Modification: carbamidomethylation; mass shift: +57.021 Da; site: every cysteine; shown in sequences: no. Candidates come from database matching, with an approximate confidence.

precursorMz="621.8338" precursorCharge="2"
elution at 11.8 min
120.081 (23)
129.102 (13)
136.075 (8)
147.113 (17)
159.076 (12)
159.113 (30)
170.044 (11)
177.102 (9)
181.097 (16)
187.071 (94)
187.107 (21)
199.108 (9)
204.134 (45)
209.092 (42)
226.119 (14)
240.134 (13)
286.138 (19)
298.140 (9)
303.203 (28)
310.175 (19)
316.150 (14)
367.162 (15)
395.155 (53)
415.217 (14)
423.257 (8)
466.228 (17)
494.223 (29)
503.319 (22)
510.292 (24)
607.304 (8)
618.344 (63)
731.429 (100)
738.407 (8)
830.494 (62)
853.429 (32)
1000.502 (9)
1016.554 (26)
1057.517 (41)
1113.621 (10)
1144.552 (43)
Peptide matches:
1) EPGEVIDSLVGK, 99%
Formula: C54H91N13O20
Monoisotopic mass: 1241.6503 Da
Bonds covered: 9 of 11
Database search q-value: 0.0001
Precursor neutral mass: 1241.653 Da
Residues whose order the peaks leave open: G3-E4, S8-L9
Ion assignments: y1+ at 147.11, y2+ at 204.13, y3+ at 303.20, y5+ at 503.32, y6+ at 618.34, y7+ at 731.43, y8+ at 830.49, y10+ at 1016.55, y11+ at 1113.62, y1-H2O+ at 129.10, y2-NH3+ at 187.11, b2-H2O+ at 209.09, b4-H2O+ at 395.16, b5-H2O+ at 494.22, b6-H2O+ at 607.30, a2+ at 199.11, internal GE-CO at 159.08, internal GE at 187.07, internal GEV at 286.14, internal IDS-H2O at 298.14, internal IDS at 316.15, internal VIDS at 415.22

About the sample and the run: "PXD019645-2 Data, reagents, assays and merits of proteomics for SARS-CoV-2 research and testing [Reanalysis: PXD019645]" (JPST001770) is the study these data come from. Proteins were cut into peptides with trypsin. MS used: Orbitrap Fusion Lumos.